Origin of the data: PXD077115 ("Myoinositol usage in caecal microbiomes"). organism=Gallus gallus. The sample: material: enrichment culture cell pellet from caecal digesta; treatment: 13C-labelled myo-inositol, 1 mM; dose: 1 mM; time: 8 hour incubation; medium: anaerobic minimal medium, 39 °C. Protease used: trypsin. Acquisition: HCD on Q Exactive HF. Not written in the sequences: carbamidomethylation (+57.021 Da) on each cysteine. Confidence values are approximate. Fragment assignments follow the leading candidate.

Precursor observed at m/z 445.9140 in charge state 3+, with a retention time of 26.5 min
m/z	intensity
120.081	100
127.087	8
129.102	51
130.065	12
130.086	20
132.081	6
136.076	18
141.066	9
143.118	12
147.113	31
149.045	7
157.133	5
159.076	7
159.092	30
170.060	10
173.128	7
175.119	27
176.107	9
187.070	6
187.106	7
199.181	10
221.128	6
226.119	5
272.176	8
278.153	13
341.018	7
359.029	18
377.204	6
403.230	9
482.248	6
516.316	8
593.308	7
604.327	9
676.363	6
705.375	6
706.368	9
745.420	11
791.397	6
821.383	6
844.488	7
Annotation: y1 at 175.12, y3 at 403.23, y4 at 516.32, y6 at 745.42, y7 at 844.49, a2 at 221.13, immonium F at 120.08
Best match: FTDKVTQLIDR (confidence 99%)
Mods: none
Formula: C59H98N16O19
Calculated mass: 1334.7194 Da
Mass error: +0.6 ppm
Share of listed intensity explained: 31%
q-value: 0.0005
Source protein: Desmoplakin (DSP, A0A8V0Y884)
Position in protein: 861-871
Order taken from the database: F1-K4, T6-Q7, I9-D10